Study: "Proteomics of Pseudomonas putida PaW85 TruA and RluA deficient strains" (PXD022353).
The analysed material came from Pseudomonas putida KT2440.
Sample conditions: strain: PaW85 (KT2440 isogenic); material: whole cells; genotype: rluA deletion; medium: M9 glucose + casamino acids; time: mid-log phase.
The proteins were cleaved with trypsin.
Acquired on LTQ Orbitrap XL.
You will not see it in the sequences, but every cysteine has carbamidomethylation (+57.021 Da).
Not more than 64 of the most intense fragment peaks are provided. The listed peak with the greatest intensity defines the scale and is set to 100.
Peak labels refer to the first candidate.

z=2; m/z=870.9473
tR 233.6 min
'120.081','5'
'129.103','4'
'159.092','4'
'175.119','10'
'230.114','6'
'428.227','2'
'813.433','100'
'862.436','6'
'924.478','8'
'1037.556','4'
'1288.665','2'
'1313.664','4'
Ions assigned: 813.433 = y13++; 175.119 = y1+; 924.478 = y7+; 862.436 = precursor-NH3++; 120.081 = imm(F); 1037.556 = y8+; 1313.664 = y10+; 1288.665 = b11+; 428.227 = b4+
Suggested sequence: DGVRFELPQVFFMR (0.90)
Calculated mass: 1739.8817 Da
Precursor mass error: -1.0 ppm
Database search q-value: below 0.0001
Residues whose order the peaks leave open: G2-R4, F5-E6, P8-F11, F12-M13